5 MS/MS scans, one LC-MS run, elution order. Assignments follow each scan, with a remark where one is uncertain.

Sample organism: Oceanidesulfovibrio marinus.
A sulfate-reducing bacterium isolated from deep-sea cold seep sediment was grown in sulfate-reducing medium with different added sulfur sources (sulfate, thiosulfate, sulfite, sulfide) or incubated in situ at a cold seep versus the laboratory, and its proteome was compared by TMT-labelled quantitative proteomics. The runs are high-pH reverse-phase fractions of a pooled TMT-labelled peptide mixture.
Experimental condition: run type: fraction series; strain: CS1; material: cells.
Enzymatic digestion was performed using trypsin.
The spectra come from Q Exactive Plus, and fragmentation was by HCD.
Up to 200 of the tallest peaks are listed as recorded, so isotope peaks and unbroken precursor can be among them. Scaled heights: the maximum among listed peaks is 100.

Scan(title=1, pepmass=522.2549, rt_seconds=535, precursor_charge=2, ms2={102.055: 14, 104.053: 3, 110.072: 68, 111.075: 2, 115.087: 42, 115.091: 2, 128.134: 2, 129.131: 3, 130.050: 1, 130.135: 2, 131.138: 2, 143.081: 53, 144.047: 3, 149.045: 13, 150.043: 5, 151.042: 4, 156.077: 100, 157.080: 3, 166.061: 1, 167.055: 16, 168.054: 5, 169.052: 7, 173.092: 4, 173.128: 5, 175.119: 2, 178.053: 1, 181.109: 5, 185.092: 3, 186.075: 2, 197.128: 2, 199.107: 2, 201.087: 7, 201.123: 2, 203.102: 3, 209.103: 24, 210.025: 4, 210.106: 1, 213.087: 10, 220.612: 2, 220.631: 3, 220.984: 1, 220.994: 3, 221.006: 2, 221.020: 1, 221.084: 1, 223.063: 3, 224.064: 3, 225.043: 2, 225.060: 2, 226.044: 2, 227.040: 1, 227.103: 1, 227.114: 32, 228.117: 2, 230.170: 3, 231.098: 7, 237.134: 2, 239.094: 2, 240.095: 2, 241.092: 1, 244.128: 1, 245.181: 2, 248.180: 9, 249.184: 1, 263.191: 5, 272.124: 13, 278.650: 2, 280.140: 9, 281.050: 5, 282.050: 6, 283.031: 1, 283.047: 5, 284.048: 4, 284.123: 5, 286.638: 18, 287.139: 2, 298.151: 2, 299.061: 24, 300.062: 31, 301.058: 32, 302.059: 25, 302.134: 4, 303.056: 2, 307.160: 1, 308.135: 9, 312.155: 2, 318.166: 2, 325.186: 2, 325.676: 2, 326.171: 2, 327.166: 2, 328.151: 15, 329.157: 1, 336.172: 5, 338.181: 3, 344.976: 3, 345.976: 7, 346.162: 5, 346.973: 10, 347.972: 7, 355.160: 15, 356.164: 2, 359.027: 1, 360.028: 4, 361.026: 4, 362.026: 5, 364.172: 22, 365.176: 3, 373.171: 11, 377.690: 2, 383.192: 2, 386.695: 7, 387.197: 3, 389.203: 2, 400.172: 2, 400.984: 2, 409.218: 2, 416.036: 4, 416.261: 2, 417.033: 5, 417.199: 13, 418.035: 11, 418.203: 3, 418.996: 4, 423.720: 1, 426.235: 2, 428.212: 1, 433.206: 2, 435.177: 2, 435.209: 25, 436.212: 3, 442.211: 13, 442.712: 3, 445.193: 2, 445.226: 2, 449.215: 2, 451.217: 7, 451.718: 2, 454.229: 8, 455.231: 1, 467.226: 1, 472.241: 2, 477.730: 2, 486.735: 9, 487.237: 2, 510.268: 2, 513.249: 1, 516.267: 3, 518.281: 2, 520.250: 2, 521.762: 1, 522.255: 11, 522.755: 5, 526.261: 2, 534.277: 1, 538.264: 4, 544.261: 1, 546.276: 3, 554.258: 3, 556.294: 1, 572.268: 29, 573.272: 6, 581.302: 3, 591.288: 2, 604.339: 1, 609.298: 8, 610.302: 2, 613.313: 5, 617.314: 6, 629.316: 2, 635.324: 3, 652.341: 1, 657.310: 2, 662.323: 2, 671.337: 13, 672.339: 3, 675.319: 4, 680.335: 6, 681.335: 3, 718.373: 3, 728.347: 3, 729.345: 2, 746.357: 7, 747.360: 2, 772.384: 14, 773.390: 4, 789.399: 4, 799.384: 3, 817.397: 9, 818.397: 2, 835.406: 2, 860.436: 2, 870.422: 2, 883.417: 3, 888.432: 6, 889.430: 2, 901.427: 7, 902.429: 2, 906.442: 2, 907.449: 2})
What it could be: no confident match

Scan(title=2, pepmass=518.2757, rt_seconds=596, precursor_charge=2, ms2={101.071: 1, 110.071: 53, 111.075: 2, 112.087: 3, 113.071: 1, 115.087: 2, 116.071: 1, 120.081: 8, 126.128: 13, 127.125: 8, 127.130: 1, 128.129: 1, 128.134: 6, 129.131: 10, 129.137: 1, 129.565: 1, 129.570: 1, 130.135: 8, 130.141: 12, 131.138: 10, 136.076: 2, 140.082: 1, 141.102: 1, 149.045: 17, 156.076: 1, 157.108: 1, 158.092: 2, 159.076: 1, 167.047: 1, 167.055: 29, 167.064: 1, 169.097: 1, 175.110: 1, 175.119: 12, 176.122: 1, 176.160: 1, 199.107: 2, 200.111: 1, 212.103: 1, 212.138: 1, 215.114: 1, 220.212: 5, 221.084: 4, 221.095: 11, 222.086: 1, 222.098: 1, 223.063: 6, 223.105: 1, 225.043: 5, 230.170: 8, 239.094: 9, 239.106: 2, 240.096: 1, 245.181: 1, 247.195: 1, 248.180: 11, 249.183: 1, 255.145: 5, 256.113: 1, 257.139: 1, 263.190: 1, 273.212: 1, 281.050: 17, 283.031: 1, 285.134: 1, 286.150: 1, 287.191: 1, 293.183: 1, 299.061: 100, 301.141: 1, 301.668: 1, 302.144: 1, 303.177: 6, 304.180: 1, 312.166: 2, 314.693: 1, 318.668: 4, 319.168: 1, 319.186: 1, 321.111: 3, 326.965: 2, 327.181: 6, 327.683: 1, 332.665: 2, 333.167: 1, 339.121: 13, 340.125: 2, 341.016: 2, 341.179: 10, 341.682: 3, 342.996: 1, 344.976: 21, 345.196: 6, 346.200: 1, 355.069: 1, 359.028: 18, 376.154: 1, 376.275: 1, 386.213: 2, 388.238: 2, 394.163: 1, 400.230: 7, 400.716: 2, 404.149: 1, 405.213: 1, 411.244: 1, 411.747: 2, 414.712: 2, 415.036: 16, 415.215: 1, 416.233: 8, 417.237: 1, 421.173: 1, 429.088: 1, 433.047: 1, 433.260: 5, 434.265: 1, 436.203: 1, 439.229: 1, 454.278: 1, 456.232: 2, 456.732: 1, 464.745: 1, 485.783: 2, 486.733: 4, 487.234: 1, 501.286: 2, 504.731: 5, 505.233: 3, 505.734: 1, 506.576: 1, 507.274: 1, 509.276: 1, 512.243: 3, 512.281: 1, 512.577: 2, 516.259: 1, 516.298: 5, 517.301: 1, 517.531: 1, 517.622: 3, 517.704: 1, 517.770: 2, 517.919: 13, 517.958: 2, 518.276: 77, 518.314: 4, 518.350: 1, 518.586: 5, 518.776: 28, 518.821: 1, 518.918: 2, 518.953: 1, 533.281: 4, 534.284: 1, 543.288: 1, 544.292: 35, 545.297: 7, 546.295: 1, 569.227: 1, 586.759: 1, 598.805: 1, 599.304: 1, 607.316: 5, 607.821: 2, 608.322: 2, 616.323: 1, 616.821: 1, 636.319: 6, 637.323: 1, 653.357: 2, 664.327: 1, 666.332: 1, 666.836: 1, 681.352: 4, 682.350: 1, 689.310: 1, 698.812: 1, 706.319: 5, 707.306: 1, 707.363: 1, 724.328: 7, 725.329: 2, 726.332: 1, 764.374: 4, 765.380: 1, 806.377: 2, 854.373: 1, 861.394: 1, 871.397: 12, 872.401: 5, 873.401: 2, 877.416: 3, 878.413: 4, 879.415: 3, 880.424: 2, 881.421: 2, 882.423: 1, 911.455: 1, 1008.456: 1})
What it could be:
  [TMT6plex]-GYGEAGPR, probability 0.65
  none of these, probability 0.35
Fragment ions: 112.087 is R-17 immonium, 126.128 is reporter ion, 127.125 is reporter ion, 127.130 is reporter ion, 128.129 is reporter ion, 128.134 is reporter ion, 129.131 is reporter ion, 129.137 is reporter ion, 130.135 is reporter ion, 130.141 is reporter ion, 131.138 is reporter ion, 136.076 is Y immonium, 157.108 is y1-18, 158.092 is y1-17, 175.119 is y1, 176.122 is y1 13C, 230.170 is intact tag, 255.145 is y2-17, 285.134 is y6-17^2+, 287.191 is b1, 312.166 is y3-17, 400.230 is y4, 507.274 is b3, 509.276 is p-18^2+, 512.243 is y5-17, 518.276 is p^2+, 608.322 is a4, 636.319 is b4, 637.323 is b4 13C, 707.363 is b5, 764.374 is b6, 765.380 is b6 13C

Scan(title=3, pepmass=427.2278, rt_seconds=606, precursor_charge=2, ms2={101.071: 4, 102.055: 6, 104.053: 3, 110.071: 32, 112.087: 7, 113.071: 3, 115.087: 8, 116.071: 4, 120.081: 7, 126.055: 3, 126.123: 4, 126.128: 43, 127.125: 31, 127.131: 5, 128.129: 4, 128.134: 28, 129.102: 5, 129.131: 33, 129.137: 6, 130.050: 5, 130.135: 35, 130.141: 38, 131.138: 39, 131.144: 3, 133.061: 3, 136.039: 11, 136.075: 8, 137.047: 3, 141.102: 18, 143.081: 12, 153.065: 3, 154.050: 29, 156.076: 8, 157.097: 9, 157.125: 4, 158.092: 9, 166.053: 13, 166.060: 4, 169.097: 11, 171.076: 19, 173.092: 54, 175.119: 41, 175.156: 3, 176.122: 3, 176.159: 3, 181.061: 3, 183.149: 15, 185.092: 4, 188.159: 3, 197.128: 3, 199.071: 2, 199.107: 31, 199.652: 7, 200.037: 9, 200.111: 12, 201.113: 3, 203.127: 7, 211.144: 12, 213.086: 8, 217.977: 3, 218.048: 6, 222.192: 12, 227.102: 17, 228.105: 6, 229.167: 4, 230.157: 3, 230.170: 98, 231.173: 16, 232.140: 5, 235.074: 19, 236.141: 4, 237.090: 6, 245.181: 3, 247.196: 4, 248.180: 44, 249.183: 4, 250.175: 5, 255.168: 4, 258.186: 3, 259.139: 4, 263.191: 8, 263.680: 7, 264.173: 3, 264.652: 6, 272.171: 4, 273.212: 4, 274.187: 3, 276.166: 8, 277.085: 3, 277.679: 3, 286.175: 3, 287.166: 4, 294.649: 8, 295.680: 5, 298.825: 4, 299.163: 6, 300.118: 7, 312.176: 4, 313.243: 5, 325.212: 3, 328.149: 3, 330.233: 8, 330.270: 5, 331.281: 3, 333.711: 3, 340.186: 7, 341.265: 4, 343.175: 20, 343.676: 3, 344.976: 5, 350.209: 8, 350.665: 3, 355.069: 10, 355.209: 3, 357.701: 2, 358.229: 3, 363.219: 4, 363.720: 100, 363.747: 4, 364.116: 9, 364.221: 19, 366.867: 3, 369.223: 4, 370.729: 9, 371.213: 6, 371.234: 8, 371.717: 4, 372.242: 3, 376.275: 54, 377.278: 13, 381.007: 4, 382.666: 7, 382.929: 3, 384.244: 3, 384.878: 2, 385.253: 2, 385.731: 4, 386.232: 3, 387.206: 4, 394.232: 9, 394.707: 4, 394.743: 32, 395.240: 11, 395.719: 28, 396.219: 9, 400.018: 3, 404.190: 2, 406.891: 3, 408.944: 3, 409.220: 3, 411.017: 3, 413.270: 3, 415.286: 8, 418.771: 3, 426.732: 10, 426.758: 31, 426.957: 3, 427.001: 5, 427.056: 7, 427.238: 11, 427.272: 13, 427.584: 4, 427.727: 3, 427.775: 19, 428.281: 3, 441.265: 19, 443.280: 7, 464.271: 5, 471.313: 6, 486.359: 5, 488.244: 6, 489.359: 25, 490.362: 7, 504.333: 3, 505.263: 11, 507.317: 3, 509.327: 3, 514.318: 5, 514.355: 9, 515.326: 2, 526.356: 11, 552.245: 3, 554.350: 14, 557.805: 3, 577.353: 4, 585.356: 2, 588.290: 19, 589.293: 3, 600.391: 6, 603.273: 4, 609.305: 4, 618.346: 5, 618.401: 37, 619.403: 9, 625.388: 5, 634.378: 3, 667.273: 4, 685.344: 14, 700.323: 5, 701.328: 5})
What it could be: no confident match

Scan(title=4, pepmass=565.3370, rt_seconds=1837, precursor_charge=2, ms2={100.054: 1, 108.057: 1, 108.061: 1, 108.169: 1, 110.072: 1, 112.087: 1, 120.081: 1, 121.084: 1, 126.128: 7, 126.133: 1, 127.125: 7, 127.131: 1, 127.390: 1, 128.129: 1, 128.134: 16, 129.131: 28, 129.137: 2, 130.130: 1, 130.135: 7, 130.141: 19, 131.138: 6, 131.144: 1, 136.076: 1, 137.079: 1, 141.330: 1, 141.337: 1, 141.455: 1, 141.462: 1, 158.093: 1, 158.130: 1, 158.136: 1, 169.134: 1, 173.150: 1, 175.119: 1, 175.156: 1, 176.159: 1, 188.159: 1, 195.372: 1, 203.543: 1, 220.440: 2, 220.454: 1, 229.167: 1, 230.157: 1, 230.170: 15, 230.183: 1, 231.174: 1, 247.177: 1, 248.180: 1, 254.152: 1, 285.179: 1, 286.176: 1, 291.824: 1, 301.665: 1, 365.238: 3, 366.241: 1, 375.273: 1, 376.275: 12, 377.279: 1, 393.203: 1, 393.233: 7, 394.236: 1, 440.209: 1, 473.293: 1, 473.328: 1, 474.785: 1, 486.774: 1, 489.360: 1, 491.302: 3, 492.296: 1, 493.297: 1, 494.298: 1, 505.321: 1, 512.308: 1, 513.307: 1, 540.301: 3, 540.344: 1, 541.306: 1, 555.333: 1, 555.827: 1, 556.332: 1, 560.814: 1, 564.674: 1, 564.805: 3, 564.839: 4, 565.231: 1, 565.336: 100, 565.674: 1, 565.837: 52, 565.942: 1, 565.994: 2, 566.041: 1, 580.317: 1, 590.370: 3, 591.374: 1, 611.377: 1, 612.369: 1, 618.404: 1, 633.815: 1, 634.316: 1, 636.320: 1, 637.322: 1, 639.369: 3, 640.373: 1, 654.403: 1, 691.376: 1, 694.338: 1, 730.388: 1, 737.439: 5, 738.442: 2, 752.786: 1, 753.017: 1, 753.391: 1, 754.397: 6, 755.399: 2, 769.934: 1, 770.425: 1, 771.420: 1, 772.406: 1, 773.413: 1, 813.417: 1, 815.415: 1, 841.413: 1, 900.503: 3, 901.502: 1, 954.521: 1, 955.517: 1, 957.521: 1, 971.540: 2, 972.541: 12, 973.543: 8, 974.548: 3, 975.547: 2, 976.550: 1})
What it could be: unidentified

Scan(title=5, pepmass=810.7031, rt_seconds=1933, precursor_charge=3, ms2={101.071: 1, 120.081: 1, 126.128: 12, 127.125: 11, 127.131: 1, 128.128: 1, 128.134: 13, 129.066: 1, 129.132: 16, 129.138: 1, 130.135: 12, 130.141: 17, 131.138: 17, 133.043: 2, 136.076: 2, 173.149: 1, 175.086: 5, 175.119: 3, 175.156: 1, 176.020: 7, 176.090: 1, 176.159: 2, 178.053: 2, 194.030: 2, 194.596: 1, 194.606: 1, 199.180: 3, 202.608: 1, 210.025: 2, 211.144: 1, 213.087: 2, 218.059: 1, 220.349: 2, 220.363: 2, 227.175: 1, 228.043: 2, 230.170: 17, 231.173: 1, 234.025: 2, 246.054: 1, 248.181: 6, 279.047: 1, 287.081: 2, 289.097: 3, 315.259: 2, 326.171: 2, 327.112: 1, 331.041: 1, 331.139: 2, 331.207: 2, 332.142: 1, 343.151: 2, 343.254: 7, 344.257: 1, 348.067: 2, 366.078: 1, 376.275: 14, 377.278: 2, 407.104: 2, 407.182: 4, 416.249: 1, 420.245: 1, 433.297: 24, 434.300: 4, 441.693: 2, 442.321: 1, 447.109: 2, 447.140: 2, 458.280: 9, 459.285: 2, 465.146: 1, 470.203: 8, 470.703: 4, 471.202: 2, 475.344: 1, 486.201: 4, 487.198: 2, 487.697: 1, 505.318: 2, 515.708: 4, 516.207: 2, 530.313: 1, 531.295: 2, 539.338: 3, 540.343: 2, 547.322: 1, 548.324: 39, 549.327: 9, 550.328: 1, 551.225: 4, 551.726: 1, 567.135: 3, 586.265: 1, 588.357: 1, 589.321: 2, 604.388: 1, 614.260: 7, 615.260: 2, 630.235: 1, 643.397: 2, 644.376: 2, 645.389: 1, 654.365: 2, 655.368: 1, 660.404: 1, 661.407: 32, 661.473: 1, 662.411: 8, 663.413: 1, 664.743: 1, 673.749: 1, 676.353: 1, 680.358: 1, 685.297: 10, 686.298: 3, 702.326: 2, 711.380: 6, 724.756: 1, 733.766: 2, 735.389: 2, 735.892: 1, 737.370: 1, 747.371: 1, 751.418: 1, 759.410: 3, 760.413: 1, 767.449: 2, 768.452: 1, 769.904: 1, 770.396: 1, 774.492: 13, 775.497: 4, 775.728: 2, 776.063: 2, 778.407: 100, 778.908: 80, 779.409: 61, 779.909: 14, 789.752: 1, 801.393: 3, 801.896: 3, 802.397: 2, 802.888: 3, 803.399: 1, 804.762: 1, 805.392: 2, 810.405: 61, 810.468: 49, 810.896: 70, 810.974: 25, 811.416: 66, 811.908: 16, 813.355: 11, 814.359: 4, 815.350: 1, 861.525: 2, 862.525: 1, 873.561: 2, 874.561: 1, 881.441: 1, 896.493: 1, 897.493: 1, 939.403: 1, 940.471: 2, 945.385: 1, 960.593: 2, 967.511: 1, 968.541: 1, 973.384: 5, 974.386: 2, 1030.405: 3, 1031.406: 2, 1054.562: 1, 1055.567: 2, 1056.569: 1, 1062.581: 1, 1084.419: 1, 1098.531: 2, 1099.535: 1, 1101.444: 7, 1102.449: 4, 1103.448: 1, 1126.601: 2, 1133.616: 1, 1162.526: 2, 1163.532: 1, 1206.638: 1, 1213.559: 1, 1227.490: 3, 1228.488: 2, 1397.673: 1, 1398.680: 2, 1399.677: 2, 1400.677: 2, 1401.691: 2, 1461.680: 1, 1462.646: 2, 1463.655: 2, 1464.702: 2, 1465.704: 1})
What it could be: no reliable match